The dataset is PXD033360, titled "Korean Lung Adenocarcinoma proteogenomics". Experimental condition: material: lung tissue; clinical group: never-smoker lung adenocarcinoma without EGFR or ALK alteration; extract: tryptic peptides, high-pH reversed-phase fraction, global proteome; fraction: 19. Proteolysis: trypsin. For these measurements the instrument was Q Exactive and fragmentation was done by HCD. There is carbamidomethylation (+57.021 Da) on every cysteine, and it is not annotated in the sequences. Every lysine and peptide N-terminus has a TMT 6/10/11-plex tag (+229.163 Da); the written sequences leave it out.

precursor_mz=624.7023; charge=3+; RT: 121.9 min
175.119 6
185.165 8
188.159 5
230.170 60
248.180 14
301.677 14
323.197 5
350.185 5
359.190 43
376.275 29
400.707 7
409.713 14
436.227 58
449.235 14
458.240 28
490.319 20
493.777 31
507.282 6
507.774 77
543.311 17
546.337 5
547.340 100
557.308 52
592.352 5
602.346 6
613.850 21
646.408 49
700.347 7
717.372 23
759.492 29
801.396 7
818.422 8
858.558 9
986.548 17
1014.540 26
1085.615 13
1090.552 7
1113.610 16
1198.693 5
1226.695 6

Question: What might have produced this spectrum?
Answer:
* RTDDTPVVLVGNK | near certain, 99%

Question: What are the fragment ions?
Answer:
- y3, 547.340
- b7(2+), 507.774
- intact tag, 230.170
- b8(2+), 557.308
- y4, 646.408
- b4(2+), 359.190
- y5, 759.492
- y1, 376.275
- b6(2+), 458.240
- b7, 1014.540
- b4, 717.372
- b9(2+), 613.850
- y2, 490.319
- a7, 986.548
- b8, 1113.610
- b5(2+), 409.713
- b6-18(2+), 449.235
- b3(2+), 301.677
- a8, 1085.615
- y6, 858.558
- b5, 818.422
- b5-18(2+), 400.707
- b4-17, 700.347
- b5-17, 801.396
- b3, 602.346
- b9, 1226.695
- a9, 1198.693
- b4-18(2+), 350.185

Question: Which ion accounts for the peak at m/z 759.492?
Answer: The peak at m/z 759.492 belongs to y5, i.e. the last 5 residues (LVGNK), charge 1+.

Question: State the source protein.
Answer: GTP-binding protein Rit1 (RIT1, Q92963), residues 123 to 135.

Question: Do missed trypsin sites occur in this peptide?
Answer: 1, namely after R1.